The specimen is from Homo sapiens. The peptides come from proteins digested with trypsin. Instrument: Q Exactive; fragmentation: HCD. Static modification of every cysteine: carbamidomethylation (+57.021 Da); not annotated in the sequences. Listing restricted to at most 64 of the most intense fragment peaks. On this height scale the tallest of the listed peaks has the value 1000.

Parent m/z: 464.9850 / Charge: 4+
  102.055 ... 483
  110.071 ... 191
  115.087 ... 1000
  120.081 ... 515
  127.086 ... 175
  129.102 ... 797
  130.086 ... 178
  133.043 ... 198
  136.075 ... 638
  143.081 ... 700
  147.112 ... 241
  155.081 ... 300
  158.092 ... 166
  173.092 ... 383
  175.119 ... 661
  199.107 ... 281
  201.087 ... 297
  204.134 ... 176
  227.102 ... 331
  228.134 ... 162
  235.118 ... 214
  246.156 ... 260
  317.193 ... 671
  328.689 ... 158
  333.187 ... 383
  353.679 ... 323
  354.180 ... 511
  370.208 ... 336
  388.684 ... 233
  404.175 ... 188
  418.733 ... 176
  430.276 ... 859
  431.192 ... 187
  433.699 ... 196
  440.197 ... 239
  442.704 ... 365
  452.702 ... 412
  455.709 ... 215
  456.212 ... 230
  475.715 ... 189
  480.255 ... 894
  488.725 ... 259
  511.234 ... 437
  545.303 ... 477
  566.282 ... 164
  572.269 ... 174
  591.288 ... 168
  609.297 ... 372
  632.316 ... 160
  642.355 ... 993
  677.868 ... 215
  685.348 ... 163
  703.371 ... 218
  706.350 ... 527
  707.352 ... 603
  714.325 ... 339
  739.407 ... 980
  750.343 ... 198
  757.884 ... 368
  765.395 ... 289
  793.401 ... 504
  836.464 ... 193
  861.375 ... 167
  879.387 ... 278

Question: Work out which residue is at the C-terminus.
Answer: Arginine [R].

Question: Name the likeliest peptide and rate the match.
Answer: {"AAEACARPHGPPPDLAAR": "high, 99%"}

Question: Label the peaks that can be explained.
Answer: 175.119 [y1 +R]; 246.156 [y2 +A]; 317.193 [y3 +A]; 430.276 [y4 +L]; 545.303 [y5 +D]; 642.355 [y6 +P]; 739.407 [y7 +P]; 370.208 [y7²⁺]; 836.464 [y8 +P]; 418.733 [y8²⁺]; 677.868 [y13²⁺]; 757.884 [y14²⁺ +C]; 793.401 [y15²⁺ +A]; 143.081 [b2 +AA]; 511.234 [b10²⁺]; 714.325 [b14²⁺]; 158.092 [y1-NH3]; 115.087 [a2]; 127.086 [int(GP-CO)]; 155.081 [int(GP)]; 173.092 [int(AE-CO)]; 201.087 [int(AE)]; 235.118 [int(PH)]; 102.055 [imm. E]; 110.071 [imm. H]; 133.043 [imm. C(cam)]

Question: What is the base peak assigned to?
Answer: The ion a2 accounts for m/z 115.087: the first 2 residues (AA), charge 1+, minus CO.

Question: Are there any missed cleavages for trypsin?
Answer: None were missed.

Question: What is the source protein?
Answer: UDP-N-acetylhexosamine pyrophosphorylase-like protein 1 (UAP1L1, Q3KQV9), residues 53 to 70.